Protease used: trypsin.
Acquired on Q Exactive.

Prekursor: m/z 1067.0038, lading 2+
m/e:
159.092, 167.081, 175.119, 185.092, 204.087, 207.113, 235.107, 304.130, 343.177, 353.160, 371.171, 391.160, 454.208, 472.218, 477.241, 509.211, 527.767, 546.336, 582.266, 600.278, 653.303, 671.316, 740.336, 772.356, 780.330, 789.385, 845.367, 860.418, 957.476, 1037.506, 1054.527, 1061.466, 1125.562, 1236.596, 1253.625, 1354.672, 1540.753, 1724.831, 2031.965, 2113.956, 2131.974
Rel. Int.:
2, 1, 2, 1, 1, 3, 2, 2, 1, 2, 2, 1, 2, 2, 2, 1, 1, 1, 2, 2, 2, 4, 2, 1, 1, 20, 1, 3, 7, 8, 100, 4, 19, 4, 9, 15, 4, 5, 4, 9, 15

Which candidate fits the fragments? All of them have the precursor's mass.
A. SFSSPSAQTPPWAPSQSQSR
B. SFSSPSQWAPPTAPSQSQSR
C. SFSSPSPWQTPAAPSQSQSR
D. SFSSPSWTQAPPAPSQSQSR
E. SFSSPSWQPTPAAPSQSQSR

D

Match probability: 99%
Assigned peaks:
y10 1054.527
y7 789.385
y11 1125.562
y13 1354.672
y12 1253.625
y10-NH3 1037.506
y9 957.476
y16 1724.831
internal PSWTQA 671.316
y14 1540.753
y12-NH3 1236.596
b10-H2O 1061.466
a2 207.113
y8 860.418
internal PSWTQ 600.278
y1 175.119
b2 235.107
Imm-W 159.092
y4 477.241
internal PSW 371.171
internal PSW-H2O 353.160
b3-H2O 304.130
internal PSWT 472.218
y10^2 527.767
b4-H2O 391.160
internal SP 185.092
y7-NH3 772.356
internal SP-H2O 167.081